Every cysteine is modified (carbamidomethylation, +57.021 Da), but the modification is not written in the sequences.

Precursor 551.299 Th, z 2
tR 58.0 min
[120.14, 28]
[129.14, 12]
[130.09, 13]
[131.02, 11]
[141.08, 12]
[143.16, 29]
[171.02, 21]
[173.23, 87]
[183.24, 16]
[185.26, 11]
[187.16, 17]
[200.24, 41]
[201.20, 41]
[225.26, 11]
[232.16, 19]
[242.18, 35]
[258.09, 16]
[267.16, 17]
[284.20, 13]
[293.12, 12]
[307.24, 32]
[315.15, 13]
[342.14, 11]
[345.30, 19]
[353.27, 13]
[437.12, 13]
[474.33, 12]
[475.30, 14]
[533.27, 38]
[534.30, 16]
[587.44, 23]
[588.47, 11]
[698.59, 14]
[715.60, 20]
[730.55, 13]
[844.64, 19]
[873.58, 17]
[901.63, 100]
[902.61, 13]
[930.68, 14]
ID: SLGEQLEIGR
Confidence: 0.99
Runners-up: nothing close
PTMs: none | Elemental formula: C46H80N14O17 | Species: Deinococcus radiodurans | Observed mass: 1100.583 Da
Ions assigned: y2 232.16 | y3 345.30 | y4 474.33 | y5 587.44 | y6 715.60 | y7 844.64 | y8 901.63 | b2 201.20 | b3 258.09 | b2-18 183.24 | a2 173.23 | y5 13C 588.47 | y8 13C 902.61

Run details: Proteins were subjected to digestion with trypsin. Ions fragmented via HCD. Fragment tolerance: 0.5 m/z.